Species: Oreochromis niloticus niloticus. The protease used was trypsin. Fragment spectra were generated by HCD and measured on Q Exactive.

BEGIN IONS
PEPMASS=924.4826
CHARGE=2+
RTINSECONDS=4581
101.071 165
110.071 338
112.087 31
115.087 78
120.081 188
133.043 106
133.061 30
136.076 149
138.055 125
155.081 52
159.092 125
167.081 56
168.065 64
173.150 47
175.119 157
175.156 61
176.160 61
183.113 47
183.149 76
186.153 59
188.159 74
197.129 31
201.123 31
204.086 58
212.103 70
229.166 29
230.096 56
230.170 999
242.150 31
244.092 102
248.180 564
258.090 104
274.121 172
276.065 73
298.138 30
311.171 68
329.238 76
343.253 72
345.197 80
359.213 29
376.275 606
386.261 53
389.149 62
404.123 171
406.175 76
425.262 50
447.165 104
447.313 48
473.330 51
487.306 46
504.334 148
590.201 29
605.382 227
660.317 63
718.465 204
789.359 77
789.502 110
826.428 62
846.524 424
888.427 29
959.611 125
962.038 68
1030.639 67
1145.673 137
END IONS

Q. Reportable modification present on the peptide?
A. Yes, this peptide carries carbamidomethylation on C2 and a TMT 6/10/11-plex tag on K14.

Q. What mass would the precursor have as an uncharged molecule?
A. Neutral mass = 2 × (m/z − 1.00728) = 1846.951 Da.

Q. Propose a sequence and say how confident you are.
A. IC[Carbamidomethyl]DQWDALGALTQK[TMT6plex] (confidence 0.99)

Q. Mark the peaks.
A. {"imm. Q": 101.071, "imm. C(cam)": 133.043, "imm. W": 159.092, "intact tag": 230.170, "internal ALG": 242.150, "b2": 274.121, "y1": 376.275, "b3": 389.149, "internal C[Carbamidomethyl]DQ": 404.123, "y2-NH3": 487.306, "y2": 504.334, "internal C[Carbamidomethyl]DQW": 590.201, "y3": 605.382, "y4": 718.465, "y5": 789.502, "y6": 846.524, "y7": 959.611, "y8": 1030.639, "y9": 1145.673}

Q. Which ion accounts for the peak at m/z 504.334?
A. m/z 504.334 represents y2, namely the last 2 residues (QK), charge 1+.